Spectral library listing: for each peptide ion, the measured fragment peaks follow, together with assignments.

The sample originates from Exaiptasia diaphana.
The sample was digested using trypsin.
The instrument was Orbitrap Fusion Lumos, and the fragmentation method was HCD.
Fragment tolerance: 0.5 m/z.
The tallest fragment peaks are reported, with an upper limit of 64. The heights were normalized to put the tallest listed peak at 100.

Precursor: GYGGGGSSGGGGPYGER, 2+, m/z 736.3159
129.1 : 39
136.0 : 30 imm Y
175.0 : 28 y1
193.0 : 40 a2
246.0 : 29
361.1 : 22 y3
364.1 : 17 a5
507.9 : 26
534.4 : 17
548.7 : 18
556.0 : 20
564.2 : 17
583.8 : 17
590.4 : 21
592.5 : 16
598.4 : 18
600.5 : 23
605.3 : 19
608.9 : 23
610.0 : 18
614.1 : 17
617.3 : 24
620.5 : 23
621.4 : 32 y5
622.2 : 22
626.0 : 20
630.4 : 16
645.3 : 17
646.3 : 19
647.9 : 19
649.0 : 19
650.0 : 19
654.5 : 19
655.9 : 21
661.6 : 17
663.4 : 20
672.3 : 69
673.3 : 21
676.6 : 19
678.2 : 18 y6
679.1 : 28
683.1 : 27
686.5 : 25
687.5 : 27
701.1 : 18
704.9 : 19
713.5 : 17
718.3 : 35
719.1 : 24
727.0 : 38 precursor-H2O++
727.9 : 41
792.3 : 42 y8
793.3 : 18 y8 isotope
849.3 : 100 y9
850.3 : 33 y9 isotope
936.3 : 94 y10
937.3 : 41 y10 isotope
959.4 : 19
1023.3 : 30 y11
1080.4 : 28 y12
1081.3 : 18 y12 isotope
1137.3 : 27 y13
1194.3 : 18 y14
1251.5 : 28 y15
Posterior probability: 0.99

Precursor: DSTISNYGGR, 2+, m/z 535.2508
120.0 : 12
129.1 : 28
130.0 : 12
136.0 : 6 imm Y
140.0 : 6
141.0 : 9
147.1 : 10
157.0 : 8 y1-H2O
169.1 : 10
175.1 : 13 y1 or a2
185.0 : 12 b2-H2O
187.2 : 17
203.0 : 8 b2
213.1 : 6
215.1 : 7 y2-NH3
231.1 : 6
240.1 : 9
241.0 : 8
242.0 : 6
246.1 : 20
247.1 : 8
258.0 : 7
268.1 : 14
286.0 : 31 b3-H2O
289.2 : 12 y3
298.1 : 6
304.0 : 10 b3
342.2 : 6
360.1 : 6
361.1 : 8
364.9 : 13
384.2 : 6
399.0 : 7 b4-H2O
404.0 : 7
425.3 : 17
426.2 : 7
452.2 : 9 y4
453.1 : 8
468.9 : 7
479.1 : 13
494.8 : 10
503.3 : 9
504.4 : 8
508.2 : 8
509.3 : 12
513.5 : 9
517.2 : 6
526.8 : 12
566.2 : 10 y5
579.1 : 14
580.2 : 12
636.2 : 7 y6-NH3
644.8 : 6
653.2 : 100 y6
654.2 : 34 y6 isotope
682.2 : 6
708.4 : 7
709.3 : 10
766.3 : 27 y7
767.3 : 15 y7 isotope
812.4 : 14
813.4 : 10
838.3 : 10 b8
867.4 : 7
Posterior probability: 0.99

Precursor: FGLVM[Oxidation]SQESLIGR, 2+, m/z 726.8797
120.1 : 49
129.1 : 38
130.1 : 16
136.0 : 80
143.1 : 24
147.0 : 16
159.0 : 22
166.0 : 13
167.0 : 13
171.1 : 14
175.1 : 14 y1
183.1 : 21
185.0 : 20
201.1 : 13
205.0 : 26 b2
213.1 : 21
215.1 : 13 y2-NH3
232.1 : 42 y2
235.0 : 24
242.1 : 17
244.1 : 13
247.0 : 15
253.1 : 28
260.1 : 13
270.1 : 14
273.1 : 13
283.1 : 24
284.1 : 13
287.0 : 15
292.1 : 15
310.1 : 32
311.1 : 15
318.1 : 49 b3
345.2 : 21 y3
389.2 : 22 a4
494.3 : 14
545.3 : 31 y5
568.4 : 16 y10++
674.3 : 30 y6
675.3 : 14 y6 isotope
709.3 : 17
715.3 : 13
718.1 : 13 precursor-H2O++
732.4 : 16
741.9 : 16
768.4 : 13
782.4 : 19
793.2 : 14
794.2 : 16
802.4 : 29 y7
811.5 : 27
819.6 : 16
889.4 : 100 y8
890.3 : 41 y8 isotope
938.5 : 15
972.4 : 66
973.4 : 30
995.3 : 13 b9
1036.4 : 77 y9
1037.4 : 41 y9 isotope
1071.5 : 24
1072.4 : 15
1135.4 : 17 y10
1136.4 : 17
Posterior probability: 0.99

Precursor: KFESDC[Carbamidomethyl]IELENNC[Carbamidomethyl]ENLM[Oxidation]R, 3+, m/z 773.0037
129.1 : 27
133.1 : 13
175.1 : 29 y1
215.1 : 16
243.1 : 22
244.1 : 11
258.1 : 15 b2-H2O
322.2 : 22 y2
371.2 : 9
405.2 : 13 b3
419.7 : 9 y6++
426.5 : 9
435.2 : 16 y3
485.2 : 22
486.2 : 9
549.2 : 31 y4
550.2 : 10 y4 isotope
605.1 : 11
607.2 : 22 b5
614.3 : 25
615.3 : 9
624.2 : 12
660.3 : 12 y5-H2O
676.2 : 13
678.3 : 40 y5
679.3 : 14 y5 isotope
734.3 : 10
740.4 : 14 b12++
767.2 : 69
768.2 : 22
775.3 : 13
838.3 : 33 y6
839.3 : 17 y6 isotope
852.3 : 14 a7
880.3 : 56 b7
881.3 : 30 b7 isotope
882.4 : 10
888.4 : 21
889.3 : 15
952.3 : 25 y7
953.3 : 11 y7 isotope
966.3 : 17
967.3 : 11
985.3 : 14
986.2 : 11
991.3 : 10 b8-H2O
1002.3 : 37
1003.3 : 19
1009.3 : 100 b8
1010.3 : 48 b8 isotope
1011.3 : 19
1049.3 : 16 y8-NH3
1066.3 : 35 y8
1067.4 : 18 y8 isotope
1114.4 : 19
1115.3 : 10
1122.4 : 32 b9
1123.4 : 22 b9 isotope
1124.3 : 12
1131.4 : 21
1132.4 : 11
1178.3 : 16
1195.4 : 13 y9
1251.4 : 12 b10
Posterior probability: 0.99

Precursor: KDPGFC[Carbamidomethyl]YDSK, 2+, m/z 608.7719
129.1 : 100 y1-H2O
130.1 : 22
136.1 : 10 imm Y
141.0 : 16
143.1 : 27
147.1 : 18 y1
155.0 : 11
157.1 : 11
159.0 : 11
175.1 : 16
185.1 : 15
199.1 : 10
209.1 : 13
212.1 : 11
226.1 : 23 b2-H2O
227.0 : 16
234.1 : 34 y2
244.1 : 30 b2
258.1 : 10
355.1 : 12
458.2 : 14
462.1 : 13
487.3 : 37 y8++
488.2 : 10
512.1 : 10 y4
516.4 : 23
517.2 : 13
534.3 : 10
544.4 : 12
545.4 : 11
553.0 : 10
557.0 : 14
576.6 : 12
577.3 : 12
588.1 : 11
591.2 : 17
600.4 : 31
601.2 : 12
632.3 : 12
672.2 : 12 y5
718.3 : 10
719.4 : 10
740.2 : 28
741.3 : 17
745.3 : 12
776.2 : 10
857.3 : 12
858.3 : 23 y7-H2O
859.3 : 10 y7-H2O isotope
876.3 : 20 y7
915.4 : 18
916.4 : 10
918.3 : 19
919.3 : 11
944.3 : 11
945.3 : 12
973.3 : 89 y8
974.3 : 56 y8 isotope
975.3 : 34
983.3 : 12 b8
1031.4 : 11
1033.4 : 10
1088.4 : 15 y9
1089.3 : 11 y9 isotope
Posterior probability: 0.99

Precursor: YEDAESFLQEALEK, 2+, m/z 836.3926
120.1 : 60 imm F
129.1 : 77 y1-H2O
130.1 : 32
136.1 : 96
143.0 : 29
147.1 : 37 y1
157.1 : 27
159.0 : 45
175.1 : 31
183.1 : 25
185.0 : 43
186.1 : 22
187.1 : 30
199.1 : 25
200.1 : 32
201.1 : 35
213.1 : 23
216.1 : 23
217.2 : 30
227.1 : 27
229.1 : 29
242.1 : 23
243.1 : 28
244.1 : 62
245.1 : 28
258.1 : 34
265.1 : 50 a2
276.1 : 53 y2
284.1 : 24
293.0 : 35 b2
298.1 : 23
300.1 : 25
302.1 : 21
313.2 : 21
315.2 : 25
328.2 : 25
342.0 : 23
358.1 : 29
359.1 : 24
383.1 : 24
408.1 : 42 b3
428.2 : 34
429.1 : 23
432.1 : 24
455.2 : 24
460.2 : 24 y4
500.3 : 31
589.3 : 24 y5
642.2 : 89
643.2 : 42
714.3 : 82
717.2 : 25 y6
789.3 : 30
818.3 : 28
827.5 : 36 precursor-H2O++
830.4 : 30 y7
910.4 : 23
969.4 : 25
999.4 : 100
1000.4 : 55
1064.4 : 50 y9
1243.5 : 34
1244.5 : 31
1369.5 : 22
Posterior probability: 0.99